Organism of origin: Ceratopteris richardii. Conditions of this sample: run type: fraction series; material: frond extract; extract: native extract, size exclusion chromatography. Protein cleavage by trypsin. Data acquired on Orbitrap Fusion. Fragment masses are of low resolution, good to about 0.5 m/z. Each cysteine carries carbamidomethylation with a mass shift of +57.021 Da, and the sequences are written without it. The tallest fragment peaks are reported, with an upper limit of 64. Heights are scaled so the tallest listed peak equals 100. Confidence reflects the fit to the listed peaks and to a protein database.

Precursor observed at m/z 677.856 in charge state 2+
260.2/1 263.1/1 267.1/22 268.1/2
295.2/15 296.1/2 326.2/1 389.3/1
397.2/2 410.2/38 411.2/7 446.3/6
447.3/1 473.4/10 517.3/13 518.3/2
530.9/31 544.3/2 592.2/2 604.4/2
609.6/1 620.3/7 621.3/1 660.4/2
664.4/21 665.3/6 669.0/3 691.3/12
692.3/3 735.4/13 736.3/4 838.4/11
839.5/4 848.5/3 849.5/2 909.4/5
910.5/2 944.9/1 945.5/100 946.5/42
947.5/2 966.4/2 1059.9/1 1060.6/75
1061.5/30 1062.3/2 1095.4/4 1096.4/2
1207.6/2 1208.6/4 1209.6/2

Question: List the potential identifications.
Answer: FFDPLAFAGELK [firm]

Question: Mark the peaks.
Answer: y2 at 260.2; y3 at 389.3; y4 at 446.3; y5 at 517.3; y6 at 664.4; y7 at 735.4; y8 at 848.5; y9 at 945.5; y9++ at 473.4; y10 at 1060.6; y10++ at 530.9; y11++ at 604.4; b2 at 295.2; b3 at 410.2; b5 at 620.3; b6 at 691.3; b7 at 838.4; b8 at 909.4; b9 at 966.4; b10 at 1095.4; b11 at 1208.6; a2 at 267.1; prec-H2O++ at 669.0; b3 iso1 at 411.2; y4 iso1 at 447.3; y5 iso1 at 518.3; b5 iso1 at 621.3; y6 iso1 at 665.3; b6 iso1 at 692.3; y7 iso1 at 736.3; b7 iso1 at 839.5; y8 iso1 at 849.5; b8 iso1 at 910.5; y9 iso1 at 946.5; y10 iso1 at 1061.5; b10 iso1 at 1096.4; b11 iso1 at 1209.6